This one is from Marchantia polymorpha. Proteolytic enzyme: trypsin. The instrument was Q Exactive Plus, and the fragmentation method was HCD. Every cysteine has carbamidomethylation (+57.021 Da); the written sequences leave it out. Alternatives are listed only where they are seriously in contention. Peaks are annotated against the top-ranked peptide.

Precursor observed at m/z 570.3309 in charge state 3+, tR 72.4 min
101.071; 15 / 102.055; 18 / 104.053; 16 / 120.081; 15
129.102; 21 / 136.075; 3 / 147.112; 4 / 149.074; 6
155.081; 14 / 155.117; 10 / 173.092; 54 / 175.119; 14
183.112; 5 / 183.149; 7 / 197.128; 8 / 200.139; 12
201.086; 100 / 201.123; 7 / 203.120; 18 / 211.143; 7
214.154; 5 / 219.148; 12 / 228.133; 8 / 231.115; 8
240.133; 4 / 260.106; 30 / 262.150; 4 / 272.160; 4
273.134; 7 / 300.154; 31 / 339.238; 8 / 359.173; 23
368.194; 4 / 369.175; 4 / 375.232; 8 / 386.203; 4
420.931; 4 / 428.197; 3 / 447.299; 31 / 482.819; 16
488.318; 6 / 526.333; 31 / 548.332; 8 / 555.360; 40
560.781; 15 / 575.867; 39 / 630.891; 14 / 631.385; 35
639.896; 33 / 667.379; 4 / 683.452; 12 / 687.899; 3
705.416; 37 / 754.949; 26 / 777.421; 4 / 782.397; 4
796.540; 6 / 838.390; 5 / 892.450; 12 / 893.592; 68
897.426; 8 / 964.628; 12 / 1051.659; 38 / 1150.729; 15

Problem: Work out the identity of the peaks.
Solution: 175.119 is y1+ +R, 555.360 is y5+, 683.452 is y6+ +K, 796.540 is y7+ +I, 893.592 is y8+ +P, 447.299 is y8++, 964.628 is y9+ +A, 482.819 is y9++, 1051.659 is y10+ +S, 526.333 is y10++, 1150.729 is y11+ +V, 575.867 is y11++, 639.896 is y12++ +Q, 705.416 is y13++ +M, 754.949 is y14++ +V, 201.086 is b2+ +AE, 300.154 is b3+ +V, 630.891 is y12-H2O++, 631.385 is y12-NH3++, 173.092 is a2+, 272.160 is a3+, 183.149 is internal PI-CO, 200.139 is internal QV-CO, 203.120 is internal VM-CO, 211.143 is internal PI, 228.133 is internal QV, 231.115 is internal VM, 260.106 is internal MQ, 339.238 is internal PIK, 359.173 is internal VMQ, 386.203 is internal QVSA, 101.071 is imm(Q), 102.055 is imm(E), 104.053 is imm(M)

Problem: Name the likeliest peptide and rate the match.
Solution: AEVMQVSAPIKPIVAR, 0.99

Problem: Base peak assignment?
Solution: At m/z 201.086: b2+, corresponding to the first 2 residues (AE), charge 1+.

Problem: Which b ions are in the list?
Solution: b2 and b3.

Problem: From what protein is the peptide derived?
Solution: GYF domain-containing protein (AXG93_1962s1710, A0A176WEG7), residues 1649 to 1664.

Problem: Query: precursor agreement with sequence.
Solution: The expected m/z is 570.3308, making the error +0.2 ppm.